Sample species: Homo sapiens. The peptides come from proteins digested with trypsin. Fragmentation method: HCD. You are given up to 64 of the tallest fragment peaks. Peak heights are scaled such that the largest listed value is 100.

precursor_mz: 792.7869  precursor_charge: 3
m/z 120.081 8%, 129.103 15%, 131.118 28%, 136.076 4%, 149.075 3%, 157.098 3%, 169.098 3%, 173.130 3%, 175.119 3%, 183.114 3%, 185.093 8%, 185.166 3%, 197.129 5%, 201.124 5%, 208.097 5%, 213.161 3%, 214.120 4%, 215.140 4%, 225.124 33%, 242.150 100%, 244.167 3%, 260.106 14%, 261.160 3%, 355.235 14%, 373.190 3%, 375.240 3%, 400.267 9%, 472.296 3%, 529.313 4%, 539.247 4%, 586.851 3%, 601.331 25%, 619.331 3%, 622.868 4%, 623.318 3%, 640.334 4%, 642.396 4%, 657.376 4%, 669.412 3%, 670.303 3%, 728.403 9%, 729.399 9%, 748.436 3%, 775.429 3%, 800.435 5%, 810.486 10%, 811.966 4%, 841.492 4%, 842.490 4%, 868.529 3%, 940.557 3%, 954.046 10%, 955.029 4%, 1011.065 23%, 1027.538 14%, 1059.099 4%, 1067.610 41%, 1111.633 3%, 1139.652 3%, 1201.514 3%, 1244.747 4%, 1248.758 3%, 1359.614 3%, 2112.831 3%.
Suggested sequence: LQLNGNLQLELAQVLAQERPK isolated at M+1
Reliability: probable
Modified residues: none; Chemical formula: C104H179N31O32; Calculated monoisotopic mass: 2374.3332 Da; Measured neutral mass: 2375.339 Da (M+1 peak)
Annotation: [(244.167, "y2+"), (400.267, "y3+"), (529.313, "y4+"), (657.376, "y5+"), (728.403, "y6+"), (841.492, "y7+"), (940.557, "y8+"), (1139.652, "y10+"), (811.966, "y14++"), (954.046, "y17++"), (1011.065, "y18++"), (1067.610, "y19++"), (242.150, "b2+"), (355.235, "b3+"), (640.334, "b6+"), (129.103, "y1-H2O+"), (1059.099, "y19-NH3++"), (225.124, "b2-NH3+"), (623.318, "b6-NH3+"), (185.166, "int(VL-CO)"), (213.161, "int(VL)"), (842.490, "y7+ isotope")]